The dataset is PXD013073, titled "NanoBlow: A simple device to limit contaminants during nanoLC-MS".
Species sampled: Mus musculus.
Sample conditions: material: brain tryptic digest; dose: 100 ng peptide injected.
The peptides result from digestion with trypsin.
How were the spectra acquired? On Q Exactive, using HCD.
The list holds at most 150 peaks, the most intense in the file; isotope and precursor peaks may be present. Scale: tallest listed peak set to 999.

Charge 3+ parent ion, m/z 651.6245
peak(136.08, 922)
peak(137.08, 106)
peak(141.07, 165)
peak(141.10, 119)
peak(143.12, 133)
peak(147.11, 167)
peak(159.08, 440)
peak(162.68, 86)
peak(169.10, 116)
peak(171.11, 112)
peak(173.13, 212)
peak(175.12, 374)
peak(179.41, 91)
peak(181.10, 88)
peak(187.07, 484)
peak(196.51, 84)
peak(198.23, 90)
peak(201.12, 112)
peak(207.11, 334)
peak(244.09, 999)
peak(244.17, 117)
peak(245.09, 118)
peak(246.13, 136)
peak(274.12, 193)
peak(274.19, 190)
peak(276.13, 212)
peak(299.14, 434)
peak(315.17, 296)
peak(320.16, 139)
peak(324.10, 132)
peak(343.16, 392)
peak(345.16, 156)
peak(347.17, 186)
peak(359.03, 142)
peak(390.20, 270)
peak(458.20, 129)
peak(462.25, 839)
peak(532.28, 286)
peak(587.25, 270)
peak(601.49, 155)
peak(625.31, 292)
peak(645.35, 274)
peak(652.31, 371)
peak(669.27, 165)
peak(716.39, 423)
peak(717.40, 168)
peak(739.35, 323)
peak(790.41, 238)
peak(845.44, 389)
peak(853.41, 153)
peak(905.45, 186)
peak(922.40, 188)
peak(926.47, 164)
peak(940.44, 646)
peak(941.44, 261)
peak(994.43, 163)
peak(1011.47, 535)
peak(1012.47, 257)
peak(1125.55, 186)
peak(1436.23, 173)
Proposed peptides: {"DAGVYYC(cam)LASNNYGMVR": "99%"}
Modified residues: carbamidomethylation on C7 | Calculated monoisotopic mass: 1951.8557 Da | Error: -2.0 ppm | Matched intensity: 54% | Bonds covered: 11 of 16 | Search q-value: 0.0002 | Protein match: Contactin-1 (Cntn1, P12960) | Taxon: Mus musculus | Precursor neutral mass: 1951.852 Da | Stretches of unproven order: D1-A2, Y5-L8, G14-M15
Peak identities: y(1) = 175.12, y(2) = 274.19, y(4) = 462.25, y(5) = 625.31, y(6) = 739.35, y(7) = 853.41, y(8) = 940.44, y(9) = 1011.47, b(2) = 187.07, b(3) = 244.09, b(4) = 343.16, y(9)-NH3 = 994.43, a(2) = 159.08, a(4) = 315.17, int C(cam)L = 274.12, int GVY = 320.16, int YC(cam) = 324.10, int C(cam)LA = 345.16, immonium Y = 136.08, immonium Y 13C = 137.08, b(3) 13C = 245.09, y(8) 13C = 941.44, y(9) 13C = 1012.47